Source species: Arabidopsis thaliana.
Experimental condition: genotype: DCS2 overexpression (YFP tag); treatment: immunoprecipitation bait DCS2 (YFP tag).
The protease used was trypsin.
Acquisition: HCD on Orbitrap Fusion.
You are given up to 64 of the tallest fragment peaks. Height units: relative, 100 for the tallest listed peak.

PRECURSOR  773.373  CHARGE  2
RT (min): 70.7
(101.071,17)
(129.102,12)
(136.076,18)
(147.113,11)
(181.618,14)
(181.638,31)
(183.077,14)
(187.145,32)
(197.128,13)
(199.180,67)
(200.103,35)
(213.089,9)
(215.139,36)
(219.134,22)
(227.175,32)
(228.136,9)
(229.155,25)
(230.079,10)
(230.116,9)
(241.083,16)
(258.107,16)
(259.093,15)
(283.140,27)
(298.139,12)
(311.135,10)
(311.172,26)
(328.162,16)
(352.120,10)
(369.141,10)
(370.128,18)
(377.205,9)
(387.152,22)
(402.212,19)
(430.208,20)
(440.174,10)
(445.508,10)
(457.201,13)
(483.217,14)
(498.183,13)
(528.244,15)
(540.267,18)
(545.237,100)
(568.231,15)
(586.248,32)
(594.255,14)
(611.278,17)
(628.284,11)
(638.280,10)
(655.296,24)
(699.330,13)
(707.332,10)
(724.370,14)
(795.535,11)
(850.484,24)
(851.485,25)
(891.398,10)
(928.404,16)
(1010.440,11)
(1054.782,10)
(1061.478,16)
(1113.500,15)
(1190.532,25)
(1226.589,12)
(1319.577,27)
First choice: AQQEEIGDGANLTIS
Chance of being right: 99%
Monoisotopic mass: 1544.7318 Da
Intensity explained: 19%
Cleavages seen: 8 of 14
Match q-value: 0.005
Organism: Arabidopsis thaliana
Measured neutral mass: 1544.731 Da
Residues whose order the peaks leave open: A1-Q2, G7-G9, A10-N11, L12-T13, I14-S15
Explained peaks:
219.134: y2+
200.103: b2+
328.162: b3+
457.201: b4+
586.248: b5+
699.330: b6+
928.404: b9+
1113.500: b11+
183.077: b2-NH3+
311.135: b3-NH3+
440.174: b4-NH3+
568.231: b5-H2O+
101.071: Imm-Q